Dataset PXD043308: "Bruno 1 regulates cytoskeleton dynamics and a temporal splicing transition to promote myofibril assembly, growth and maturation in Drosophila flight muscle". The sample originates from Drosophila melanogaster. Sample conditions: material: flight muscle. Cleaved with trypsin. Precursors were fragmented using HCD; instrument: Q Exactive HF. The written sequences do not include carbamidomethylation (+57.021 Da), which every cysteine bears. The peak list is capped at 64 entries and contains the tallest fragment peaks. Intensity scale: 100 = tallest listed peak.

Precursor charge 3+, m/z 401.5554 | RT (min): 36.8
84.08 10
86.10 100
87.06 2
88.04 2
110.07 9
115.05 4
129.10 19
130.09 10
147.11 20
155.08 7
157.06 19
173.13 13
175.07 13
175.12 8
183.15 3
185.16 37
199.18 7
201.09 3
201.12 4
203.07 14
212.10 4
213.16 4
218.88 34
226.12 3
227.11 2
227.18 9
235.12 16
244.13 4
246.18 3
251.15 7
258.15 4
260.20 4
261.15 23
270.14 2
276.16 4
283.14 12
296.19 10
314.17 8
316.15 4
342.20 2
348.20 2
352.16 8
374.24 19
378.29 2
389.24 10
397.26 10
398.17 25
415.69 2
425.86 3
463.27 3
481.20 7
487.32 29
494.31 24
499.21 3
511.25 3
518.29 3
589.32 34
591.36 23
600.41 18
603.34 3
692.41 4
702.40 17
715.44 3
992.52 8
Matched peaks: [(147.11, "y1"), (260.20, "y2"), (397.26, "y3"), (494.31, "y4"), (591.36, "y5"), (296.19, "y5++"), (692.41, "y6"), (992.52, "y10"), (511.25, "b6"), (129.10, "y1-H2O"), (130.09, "y1-NH3"), (183.15, "a2"), (212.10, "internal PGG"), (283.14, "internal PGGA"), (348.20, "internal PHL"), (398.17, "internal PGGAD"), (499.21, "internal PGGADT"), (84.08, "K-NH3 immonium"), (86.10, "L/I immonium"), (88.04, "D immonium"), (110.07, "H immonium")]
Best match: IPGGADTPPHLK, 0.99
Formula: C54H87N15O16 | Calculated monoisotopic mass: 1201.6455 Da | Error: -1.0 ppm | Order not fixed by the main ion series: I1-P2, G3-D6